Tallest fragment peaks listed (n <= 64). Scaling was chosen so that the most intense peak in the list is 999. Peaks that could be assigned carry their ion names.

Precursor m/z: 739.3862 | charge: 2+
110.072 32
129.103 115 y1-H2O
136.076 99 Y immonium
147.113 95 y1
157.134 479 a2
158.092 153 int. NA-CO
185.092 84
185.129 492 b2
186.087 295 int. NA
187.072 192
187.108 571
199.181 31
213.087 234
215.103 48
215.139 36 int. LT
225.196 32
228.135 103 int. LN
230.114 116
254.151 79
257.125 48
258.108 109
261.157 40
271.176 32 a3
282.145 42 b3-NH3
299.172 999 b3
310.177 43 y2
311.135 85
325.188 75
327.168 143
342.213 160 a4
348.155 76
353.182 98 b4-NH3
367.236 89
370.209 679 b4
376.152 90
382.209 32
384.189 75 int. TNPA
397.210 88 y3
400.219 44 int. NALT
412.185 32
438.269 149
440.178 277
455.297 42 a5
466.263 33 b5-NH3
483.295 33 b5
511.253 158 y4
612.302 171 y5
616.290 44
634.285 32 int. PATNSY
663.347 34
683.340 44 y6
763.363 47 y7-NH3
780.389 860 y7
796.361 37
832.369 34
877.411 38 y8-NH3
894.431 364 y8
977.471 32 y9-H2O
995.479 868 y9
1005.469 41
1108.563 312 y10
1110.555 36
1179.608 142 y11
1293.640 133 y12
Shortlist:
  ALNALTNPATNSYK (prob. 99%)
PTMs: none
Monoisotopic mass: 1476.7573 Da
Matched intensity: 72%
Bonds covered: 12 of 13
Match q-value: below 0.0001
Protein match: Glutamine synthetase (Pden_4462, A1BAI2)
Location: 307-320
Precursor neutral mass: 1476.758 Da
Order not fixed by the main ion series: A1-L2

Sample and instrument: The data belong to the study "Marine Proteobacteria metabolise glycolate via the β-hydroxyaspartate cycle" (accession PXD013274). The sample was prepared from Paracoccus denitrificans PD1222. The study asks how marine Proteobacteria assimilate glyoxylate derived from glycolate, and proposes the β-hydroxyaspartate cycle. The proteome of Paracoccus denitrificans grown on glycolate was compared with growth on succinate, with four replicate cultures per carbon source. Recorded for this sample: strain: PD1222; material: cells; time: mid-exponential phase; extract: SDS lysate, tryptic peptides (SP3). Proteins were subjected to digestion with trypsin. Acquisition instrument: Q Exactive.